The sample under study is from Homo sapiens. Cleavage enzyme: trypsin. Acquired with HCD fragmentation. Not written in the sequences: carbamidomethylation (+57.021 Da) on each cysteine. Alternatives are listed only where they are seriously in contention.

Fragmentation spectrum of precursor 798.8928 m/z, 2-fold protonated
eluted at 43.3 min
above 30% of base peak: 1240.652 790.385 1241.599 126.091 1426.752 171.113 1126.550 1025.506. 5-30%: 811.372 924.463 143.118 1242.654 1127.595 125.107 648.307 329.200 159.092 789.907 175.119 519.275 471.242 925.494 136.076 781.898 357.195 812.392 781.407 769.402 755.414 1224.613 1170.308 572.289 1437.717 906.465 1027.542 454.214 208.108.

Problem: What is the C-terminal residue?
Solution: Arginine [R].

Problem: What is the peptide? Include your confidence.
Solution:
- (ac)-KWNTTLYEGTWR, probability 0.99

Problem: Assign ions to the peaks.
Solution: {"175.12": "y1", "519.28": "y4", "648.31": "y5", "811.37": "y6", "924.46": "y7", "1025.51": "y8", "1126.55": "y9", "171.11": "b1", "357.20": "b2", "471.24": "b3", "572.29": "b4", "454.21": "b3-17", "769.40": "b6-17", "143.12": "a1", "329.20": "a2", "790.39": "precursor-17(2+)", "136.08": "imm. Y", "159.09": "imm. W"}

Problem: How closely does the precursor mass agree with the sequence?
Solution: That is an error of -1.4 ppm, since the calculated m/z is 798.8939.

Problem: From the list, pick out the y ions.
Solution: y1, y4, y5, y6, y7, y8 and y9.

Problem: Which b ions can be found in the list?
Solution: b1, b2, b3 and b4.